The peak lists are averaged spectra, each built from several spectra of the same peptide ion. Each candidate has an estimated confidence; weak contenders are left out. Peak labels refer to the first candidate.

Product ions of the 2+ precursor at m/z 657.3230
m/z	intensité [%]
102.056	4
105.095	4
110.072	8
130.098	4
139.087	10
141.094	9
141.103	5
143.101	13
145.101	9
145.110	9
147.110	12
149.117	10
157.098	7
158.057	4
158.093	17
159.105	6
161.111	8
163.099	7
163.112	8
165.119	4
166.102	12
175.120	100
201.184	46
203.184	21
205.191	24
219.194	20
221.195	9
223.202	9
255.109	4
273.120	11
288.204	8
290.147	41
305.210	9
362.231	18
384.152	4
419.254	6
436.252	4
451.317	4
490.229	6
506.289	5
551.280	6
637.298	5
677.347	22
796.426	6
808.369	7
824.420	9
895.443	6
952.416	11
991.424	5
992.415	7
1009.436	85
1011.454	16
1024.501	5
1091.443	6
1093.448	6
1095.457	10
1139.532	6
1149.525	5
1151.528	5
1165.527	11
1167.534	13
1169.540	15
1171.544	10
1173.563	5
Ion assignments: 175.12 (y1); 290.15 (y2); 677.35 (b5); 362.23 (b1); 158.09 (y1-NH3); 273.12 (y2-NH3); 952.42 (y9); 824.42 (b6); 305.21 (whole tag); 808.37 (y7); 419.25 (b2); 796.43 (a6); 490.23 (y4); 895.44 (b7); 1139.53 (b9); 637.30 (y5); 506.29 (b3); 1024.50 (b8); 102.06 (imm. E)
Top candidate: (itraq8)-GGSGNFAEDR
Est. probability: 99%
Runners-up: none close
Mods: an iTRAQ 8-plex tag on the N-terminus
Elemental formula: C47[13C]7H84N17[15N]O20
Bonds covered: 8 of 9

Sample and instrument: Sample species: Escherichia coli. Fragmented by HCD.